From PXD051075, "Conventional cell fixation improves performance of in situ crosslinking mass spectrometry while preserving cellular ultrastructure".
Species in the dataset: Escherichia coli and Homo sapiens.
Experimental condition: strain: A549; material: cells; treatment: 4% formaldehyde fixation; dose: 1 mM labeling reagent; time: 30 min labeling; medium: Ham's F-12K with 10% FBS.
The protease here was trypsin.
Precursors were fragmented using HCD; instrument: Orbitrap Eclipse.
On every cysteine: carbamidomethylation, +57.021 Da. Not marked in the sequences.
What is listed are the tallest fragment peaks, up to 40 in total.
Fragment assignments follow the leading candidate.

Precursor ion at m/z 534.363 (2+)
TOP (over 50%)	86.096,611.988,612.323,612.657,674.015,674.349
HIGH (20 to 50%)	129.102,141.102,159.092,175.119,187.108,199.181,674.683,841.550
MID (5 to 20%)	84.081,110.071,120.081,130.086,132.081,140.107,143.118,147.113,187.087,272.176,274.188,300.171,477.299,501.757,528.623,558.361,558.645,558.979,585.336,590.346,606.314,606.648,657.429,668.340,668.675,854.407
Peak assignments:
y1 +K 147.11
y4 +K(+56.03)VQ 558.36
y5 +V 657.43
y6 +K(+56.03) 841.55
y1-18 129.10
y1-17 130.09
a2 199.18
imm K-17 84.08
imm L/I 86.10
Putative peptide: IIK(+56.03)VK(+56.03)VQK (75%); alternatively another sequence or form (25%)
Measured neutral mass: 1066.711 Da